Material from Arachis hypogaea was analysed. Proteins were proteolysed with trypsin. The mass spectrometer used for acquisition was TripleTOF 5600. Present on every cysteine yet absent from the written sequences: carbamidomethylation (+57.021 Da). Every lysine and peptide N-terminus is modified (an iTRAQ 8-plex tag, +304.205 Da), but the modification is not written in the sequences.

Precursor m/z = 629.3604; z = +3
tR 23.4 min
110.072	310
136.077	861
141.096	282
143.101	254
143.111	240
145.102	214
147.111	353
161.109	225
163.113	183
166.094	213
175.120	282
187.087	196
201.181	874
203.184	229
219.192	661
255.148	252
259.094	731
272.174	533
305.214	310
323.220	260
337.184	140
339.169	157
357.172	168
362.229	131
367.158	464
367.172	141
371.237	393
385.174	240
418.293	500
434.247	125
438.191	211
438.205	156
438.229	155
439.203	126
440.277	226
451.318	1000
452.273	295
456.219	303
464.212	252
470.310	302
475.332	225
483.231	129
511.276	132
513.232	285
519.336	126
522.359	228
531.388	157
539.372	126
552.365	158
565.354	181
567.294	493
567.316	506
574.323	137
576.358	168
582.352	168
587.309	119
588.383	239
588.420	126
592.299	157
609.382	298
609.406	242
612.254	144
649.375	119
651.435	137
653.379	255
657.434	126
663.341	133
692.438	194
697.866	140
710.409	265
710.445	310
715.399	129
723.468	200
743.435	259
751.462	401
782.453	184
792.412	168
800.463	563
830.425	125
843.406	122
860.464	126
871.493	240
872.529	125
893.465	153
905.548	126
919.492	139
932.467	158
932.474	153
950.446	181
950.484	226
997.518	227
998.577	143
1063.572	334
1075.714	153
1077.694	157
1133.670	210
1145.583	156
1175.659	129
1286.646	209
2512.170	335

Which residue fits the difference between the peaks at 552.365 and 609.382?
They sit 57.017 apart, and that matches glycine (G) (residue mass 57.021).

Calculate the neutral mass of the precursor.
1885.059 Da, which is the difference m/z − 1.00728 multiplied by 3.

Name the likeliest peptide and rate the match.
FDPQTGLLTGTK, probability 0.99

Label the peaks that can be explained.
y1+ (451.32), y2+ (552.37), y3+ (609.38), y4+ (710.45), b1+ (452.27), b2+ (567.32), b4+ (792.41), b5+ (893.47), b6+ (950.48), b7+ (1063.57), y4-H2O+ (692.44), b6-H2O+ (932.47), intact tag (305.21)